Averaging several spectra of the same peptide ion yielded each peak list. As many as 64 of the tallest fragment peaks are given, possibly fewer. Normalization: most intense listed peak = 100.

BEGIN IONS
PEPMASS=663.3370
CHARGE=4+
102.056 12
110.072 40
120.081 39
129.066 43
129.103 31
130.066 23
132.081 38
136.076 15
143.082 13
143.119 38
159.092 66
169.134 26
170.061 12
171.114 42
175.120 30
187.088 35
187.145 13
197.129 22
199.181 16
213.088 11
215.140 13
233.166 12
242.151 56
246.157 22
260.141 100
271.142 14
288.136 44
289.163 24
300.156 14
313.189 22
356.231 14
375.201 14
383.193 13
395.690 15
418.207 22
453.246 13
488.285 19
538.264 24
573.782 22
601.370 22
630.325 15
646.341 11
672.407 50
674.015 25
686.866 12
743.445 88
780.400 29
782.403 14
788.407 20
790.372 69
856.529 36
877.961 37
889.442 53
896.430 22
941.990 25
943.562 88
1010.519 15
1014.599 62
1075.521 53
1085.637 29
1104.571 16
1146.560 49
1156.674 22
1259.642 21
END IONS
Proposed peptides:
1. TWETIHGAPVGELLAWVKEDENR | 0.99
Modifications: none
Elemental formula: C119H180N32O37
Calculated mass: 2649.3187 Da
Explained intensity: 49%
Source protein: Ribosomal RNA small subunit methyltransferase I (rsmI, P67087)
Organism: Escherichia coli
Identified fragments: immonium E (102.06), immonium H (110.07), GA internal (129.07), immonium W (159.09), PV-CO internal (169.13), y1 (175.12), TI-CO internal (187.15), PV internal (197.13), TI internal (215.14), a2 (260.14), b2 (288.14), y2 (289.16), GEL internal (300.16), PVGE internal (383.19), y6(2+) (395.69), y3 (418.21), y8(2+) (538.26), y9(2+) (573.78), y10(2+) (630.33), y18(3+) (674.02), y11(2+) (686.87), y6 (790.37), y15(2+) (877.96), y7 (889.44), b8 (896.43), y17(2+) (941.99), y18(2+) (1010.52), y8 (1075.52), y9 (1146.56), y10 (1259.64)

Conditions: Organism(s): Escherichia coli. Fragmentation was done with HCD.